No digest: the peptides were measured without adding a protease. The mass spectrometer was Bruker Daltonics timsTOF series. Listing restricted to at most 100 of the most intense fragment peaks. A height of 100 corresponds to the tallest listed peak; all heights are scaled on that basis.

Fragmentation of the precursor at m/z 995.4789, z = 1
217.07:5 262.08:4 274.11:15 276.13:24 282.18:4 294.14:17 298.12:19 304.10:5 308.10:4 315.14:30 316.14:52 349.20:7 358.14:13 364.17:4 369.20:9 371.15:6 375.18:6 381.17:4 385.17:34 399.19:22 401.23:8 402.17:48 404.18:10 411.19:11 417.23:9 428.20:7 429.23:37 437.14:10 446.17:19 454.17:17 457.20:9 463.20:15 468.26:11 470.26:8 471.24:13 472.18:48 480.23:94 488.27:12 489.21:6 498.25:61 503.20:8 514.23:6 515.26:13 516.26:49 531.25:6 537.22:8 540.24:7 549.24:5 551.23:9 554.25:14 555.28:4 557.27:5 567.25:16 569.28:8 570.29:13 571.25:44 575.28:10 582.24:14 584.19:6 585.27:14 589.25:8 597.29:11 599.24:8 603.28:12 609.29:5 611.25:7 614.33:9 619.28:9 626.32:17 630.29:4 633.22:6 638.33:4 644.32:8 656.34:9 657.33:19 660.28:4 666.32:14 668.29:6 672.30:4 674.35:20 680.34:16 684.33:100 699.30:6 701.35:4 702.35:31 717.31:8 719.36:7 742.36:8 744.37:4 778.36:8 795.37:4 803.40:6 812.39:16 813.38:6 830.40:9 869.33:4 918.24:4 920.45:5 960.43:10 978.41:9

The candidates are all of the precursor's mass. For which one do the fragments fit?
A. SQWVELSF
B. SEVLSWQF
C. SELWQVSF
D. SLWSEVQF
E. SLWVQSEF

It's B: SEVLSWQF. b and y ions matched: 3 for A, 10 for B, 6 for C, 6 for D and 5 for E.

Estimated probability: 99%
Fragment ions:
294.14 y2
480.23 y3
567.25 y4
680.34 y5
217.07 b2
316.14 b3
429.23 b4
516.26 b5
702.35 b6
830.40 b7
276.13 y2-H2O
549.24 y4-H2O
498.25 b5-H2O
684.33 b6-H2O
812.39 b7-H2O
813.38 b7-NH3
401.23 a4
488.27 a5
674.35 a6
978.41 parent-NH3
402.17 internal SWQ
515.26 internal LSWQ